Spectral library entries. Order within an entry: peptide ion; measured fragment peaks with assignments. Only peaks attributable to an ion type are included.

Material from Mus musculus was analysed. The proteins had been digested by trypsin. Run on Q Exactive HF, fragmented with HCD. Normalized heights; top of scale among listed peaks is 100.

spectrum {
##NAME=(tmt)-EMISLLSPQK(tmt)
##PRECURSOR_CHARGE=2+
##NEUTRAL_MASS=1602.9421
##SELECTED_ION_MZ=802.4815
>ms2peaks
226.119 ; intensité 2 [int(PQ)]
230.170 ; intensité 100 [whole tag]
331.218 ; intensité 17 [a1]
359.213 ; intensité 43 [b1]
376.276 ; intensité 32 [y1]
462.258 ; intensité 10 [a2]
487.307 ; intensité 2 [y2-NH3]
490.253 ; intensité 50 [b2]
504.336 ; intensité 5 [y2]
575.342 ; intensité 9 [a3]
601.387 ; intensité 56 [y3]
603.337 ; intensité 23 [b3]
662.373 ; intensité 3 [a4]
672.358 ; intensité 10 [b4-H2O]
688.420 ; intensité 26 [y4]
690.370 ; intensité 36 [b4]
785.443 ; intensité 11 [b5-H2O]
888.544 ; intensité 3 [a6]
916.538 ; intensité 11 [b6]
1001.616 ; intensité 3 [y7]
1003.570 ; intensité 4 [b7]
}
Confidence: very strong

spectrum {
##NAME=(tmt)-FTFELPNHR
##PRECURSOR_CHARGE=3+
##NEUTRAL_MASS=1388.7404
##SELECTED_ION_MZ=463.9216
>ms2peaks
120.081 ; intensité 78 [immonium F]
157.108 ; intensité 1 [y1-H2O]
158.092 ; intensité 15 [y1-NH3]
175.119 ; intensité 57 [y1]
212.103 ; intensité 3 [int(PN)]
224.114 ; intensité 2 [int(NH-CO)]
230.170 ; intensité 41 [whole tag]
252.109 ; intensité 13 [int(NH)]
253.627 ; intensité 2 [y4-NH3++]
262.140 ; intensité 8 [y4++]
277.118 ; intensité 2 [int(FE)]
294.168 ; intensité 2 [y2-H2O]
295.151 ; intensité 15 [y2-NH3]
312.178 ; intensité 21 [y2]
349.162 ; intensité 15 [int(PNH)]
349.243 ; intensité 21 [a1]
377.238 ; intensité 50 [b1]
409.194 ; intensité 18 [y3-NH3]
426.221 ; intensité 31 [y3]
450.291 ; intensité 16 [a2]
460.275 ; intensité 13 [b2-H2O]
478.286 ; intensité 92 [b2]
506.247 ; intensité 17 [y4-NH3]
523.274 ; intensité 100 [y4]
597.360 ; intensité 37 [a3]
607.344 ; intensité 12 [b3-H2O]
625.355 ; intensité 51 [b3]
636.358 ; intensité 9 [y5]
726.403 ; intensité 28 [a4]
754.397 ; intensité 46 [b4]
765.398 ; intensité 2 [y6]
}
Confidence: very strong

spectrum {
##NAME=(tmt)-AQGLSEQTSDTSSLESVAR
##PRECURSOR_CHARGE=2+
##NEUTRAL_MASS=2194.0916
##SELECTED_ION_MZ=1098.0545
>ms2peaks
158.092 ; intensité 9 [y1-NH3]
175.119 ; intensité 42 [y1]
217.082 ; intensité 4 [int(SE)]
229.130 ; intensité 18 [y2-NH3]
230.170 ; intensité 100 [whole tag]
246.156 ; intensité 8 [y2]
273.212 ; intensité 23 [a1]
301.207 ; intensité 54 [b1]
345.224 ; intensité 4 [y3]
429.265 ; intensité 33 [b2]
432.256 ; intensité 40 [y4]
486.287 ; intensité 50 [b3]
571.376 ; intensité 9 [a4]
599.370 ; intensité 31 [b4]
668.393 ; intensité 4 [b5-H2O]
686.403 ; intensité 5 [b5]
815.445 ; intensité 19 [b6]
848.450 ; intensité 4 [y8]
931.483 ; intensité 5 [y9-H2O]
943.503 ; intensité 25 [b7]
949.495 ; intensité 51 [y9]
1044.552 ; intensité 7 [b8]
1089.543 ; intensité 5 [precursor-NH3++]
1246.610 ; intensité 7 [b10]
1252.602 ; intensité 7 [y12]
1509.698 ; intensité 5 [y14]
1596.726 ; intensité 6 [y15]
}
Confidence: very strong

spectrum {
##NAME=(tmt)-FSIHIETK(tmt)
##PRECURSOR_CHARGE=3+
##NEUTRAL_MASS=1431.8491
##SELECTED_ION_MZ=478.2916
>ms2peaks
120.081 ; intensité 8 [immonium F]
223.156 ; intensité 9 [int(IH-CO)]
230.170 ; intensité 46 [whole tag]
251.150 ; intensité 7 [int(IH)]
349.244 ; intensité 3 [a1]
376.275 ; intensité 26 [y1]
377.238 ; intensité 21 [b1]
436.276 ; intensité 17 [a2]
446.260 ; intensité 13 [b2-H2O]
464.270 ; intensité 100 [b2]
549.360 ; intensité 36 [a3]
559.343 ; intensité 16 [b3-H2O]
577.355 ; intensité 85 [b3]
588.355 ; intensité 15 [y3-H2O]
606.367 ; intensité 38 [y3]
686.418 ; intensité 3 [a4]
714.414 ; intensité 11 [b4]
719.451 ; intensité 12 [y4]
}
Confidence: very strong